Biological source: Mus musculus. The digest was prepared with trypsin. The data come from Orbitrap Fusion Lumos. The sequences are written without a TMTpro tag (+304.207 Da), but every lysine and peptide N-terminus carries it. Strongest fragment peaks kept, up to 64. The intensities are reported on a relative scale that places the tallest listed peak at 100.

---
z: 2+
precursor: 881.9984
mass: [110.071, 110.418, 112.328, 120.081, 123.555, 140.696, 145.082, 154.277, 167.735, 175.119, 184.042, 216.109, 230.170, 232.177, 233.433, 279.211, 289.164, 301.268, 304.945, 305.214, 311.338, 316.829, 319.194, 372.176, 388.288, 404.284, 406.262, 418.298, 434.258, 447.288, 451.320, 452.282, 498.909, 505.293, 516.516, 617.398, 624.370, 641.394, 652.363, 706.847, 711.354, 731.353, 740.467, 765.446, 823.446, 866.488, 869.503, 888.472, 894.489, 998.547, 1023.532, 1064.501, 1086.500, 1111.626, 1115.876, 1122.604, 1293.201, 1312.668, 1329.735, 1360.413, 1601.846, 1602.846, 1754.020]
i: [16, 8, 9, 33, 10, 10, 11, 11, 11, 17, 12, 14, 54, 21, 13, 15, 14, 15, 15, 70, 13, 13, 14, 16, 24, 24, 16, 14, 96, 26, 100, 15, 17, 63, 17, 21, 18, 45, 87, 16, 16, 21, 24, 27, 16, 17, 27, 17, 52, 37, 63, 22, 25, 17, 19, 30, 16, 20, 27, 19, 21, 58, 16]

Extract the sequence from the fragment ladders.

The precursor, m/z 881.9984 with charge state 2+, has neutral mass 1761.982 Da.

Reading the y ions from the C-terminus, with water plus a proton (19.018) as the start:
y1 451.320: +432.302 = K(+304.21)
y2 641.394: +190.074 = W(+3.99)
y3 740.467: +99.073 = V
y4 869.503: +129.036 = E
y5 998.547: +129.044 = E
y6 1111.626: +113.079 = L/I
y8 1329.735: +218.109 = possibly A + F (order not shown)
End of the y ladder to MH+: 433.25 = E with the terminal +304.21

We read the b series from the N-terminus, starting from a proton (1.007):
b1 434.258: +433.251 = E with the terminal +304.21
b2 505.293: +71.035 = A
b3 652.363: +147.070 = F
b4 765.446: +113.083 = L/I
b5 894.489: +129.043 = E
b6 1023.532: +129.043 = E
b7 1122.604: +99.072 = V
b8 1312.668: +190.064 = W(+3.99)
From the last b ion up to MH+ less water: 432.31 = K(+304.21)

The matched peptide is EAFLEEVW[+3.9949]K, calculated mass 1761.980 Da. The mass differences alone cannot distinguish L from I.

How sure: 0.90
Fragment annotation:
m/z 120.081: F immonium
m/z 305.214: whole tag
m/z 372.176: internal LEE
m/z 406.262: a1
m/z 434.258: b1
m/z 451.320: y1
m/z 505.293: b2
m/z 624.370: a3
m/z 641.394: y2
m/z 652.363: b3
m/z 740.467: y3
m/z 765.446: b4
m/z 866.488: a5
m/z 869.503: y4
m/z 894.489: b5
m/z 998.547: y5
m/z 1023.532: b6
m/z 1111.626: y6
m/z 1122.604: b7
m/z 1312.668: b8
m/z 1329.735: y8